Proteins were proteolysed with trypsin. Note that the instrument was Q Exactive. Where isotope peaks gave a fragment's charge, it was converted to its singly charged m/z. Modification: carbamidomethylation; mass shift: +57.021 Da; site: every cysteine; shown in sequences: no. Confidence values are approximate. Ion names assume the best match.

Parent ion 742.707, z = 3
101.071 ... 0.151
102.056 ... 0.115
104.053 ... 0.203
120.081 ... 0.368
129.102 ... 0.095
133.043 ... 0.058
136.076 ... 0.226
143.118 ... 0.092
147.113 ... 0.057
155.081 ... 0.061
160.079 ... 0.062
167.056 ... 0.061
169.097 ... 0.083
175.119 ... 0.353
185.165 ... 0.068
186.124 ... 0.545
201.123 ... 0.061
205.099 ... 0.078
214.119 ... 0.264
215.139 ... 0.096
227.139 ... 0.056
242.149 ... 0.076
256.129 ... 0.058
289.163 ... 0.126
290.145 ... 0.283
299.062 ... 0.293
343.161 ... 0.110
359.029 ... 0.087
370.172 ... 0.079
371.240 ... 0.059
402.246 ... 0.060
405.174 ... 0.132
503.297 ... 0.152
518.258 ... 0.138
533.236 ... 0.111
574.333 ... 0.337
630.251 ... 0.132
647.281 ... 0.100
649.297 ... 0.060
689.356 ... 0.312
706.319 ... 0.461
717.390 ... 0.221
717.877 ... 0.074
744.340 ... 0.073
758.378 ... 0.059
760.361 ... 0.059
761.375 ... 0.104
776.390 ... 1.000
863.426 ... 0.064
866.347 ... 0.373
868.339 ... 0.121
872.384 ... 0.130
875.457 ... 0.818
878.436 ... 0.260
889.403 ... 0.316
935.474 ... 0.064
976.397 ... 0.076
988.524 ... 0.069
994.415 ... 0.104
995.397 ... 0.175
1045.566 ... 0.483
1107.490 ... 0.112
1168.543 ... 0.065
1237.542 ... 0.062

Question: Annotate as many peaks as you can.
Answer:
  102.056 immonium E
  104.053 immonium M
  120.081 immonium F
  175.119 y(1)+
  186.124 a(2)+
  205.099 int(FG)
  214.119 b(2)+
  215.139 int(TL)
  289.163 y(3)+
  343.161 b(3)+
  402.246 y(4)+
  503.297 y(5)+
  574.333 y(6)+
  689.356 y(7)+
  758.378 y(8)-H2O+
  776.390 y(8)+
  875.457 y(9)+
  1045.566 y(11)+

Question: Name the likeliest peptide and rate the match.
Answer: NVESFGTLTTMGIVSDATLGGR (near certain)

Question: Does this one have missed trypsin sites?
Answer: Zero missed sites.

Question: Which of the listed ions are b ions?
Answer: b2 and b3.

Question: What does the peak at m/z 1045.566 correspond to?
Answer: The signal at m/z 1045.566 corresponds to y(11)+, namely the last 11 residues (GIVSDATLGGR), charge 1+.

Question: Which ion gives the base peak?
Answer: m/z 776.390: y(8)+, the last 8 residues (SDATLGGR), charge 1+.